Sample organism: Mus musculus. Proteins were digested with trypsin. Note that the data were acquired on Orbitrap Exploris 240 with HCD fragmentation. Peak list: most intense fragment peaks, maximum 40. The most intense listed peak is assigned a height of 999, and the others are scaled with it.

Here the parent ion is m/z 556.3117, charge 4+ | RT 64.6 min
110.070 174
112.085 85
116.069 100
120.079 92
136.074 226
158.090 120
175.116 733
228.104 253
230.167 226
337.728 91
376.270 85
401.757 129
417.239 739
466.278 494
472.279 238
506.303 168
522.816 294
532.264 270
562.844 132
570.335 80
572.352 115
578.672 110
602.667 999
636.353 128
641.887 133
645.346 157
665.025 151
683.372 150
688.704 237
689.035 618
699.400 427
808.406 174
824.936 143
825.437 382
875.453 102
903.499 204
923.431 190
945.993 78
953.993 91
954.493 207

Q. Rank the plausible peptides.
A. (+229.16)-SK(+229.16)QELVRDYLDLER
Estimated confidence: confident

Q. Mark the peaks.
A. 175.116 [y1] | 417.239 [y3] | 532.264 [y4] | 645.346 [y5] | 808.406 [y6] | 923.431 [y7] | 337.728 [b2 2+] | 401.757 [b3 2+] | 466.278 [b4 2+] | 522.816 [b5 2+] | 572.352 [b6 2+] | 472.279 [b8 3+] | 903.499 [b11 2+] | 602.667 [b11 3+] | 683.372 [b13 3+] | 158.090 [y1-NH3] | 641.887 [b7-NH3 2+] | 699.400 [b8-NH3 2+] | 112.085 [immonium R-NH3] | 136.074 [immonium Y] | 230.167 [cleaved tag]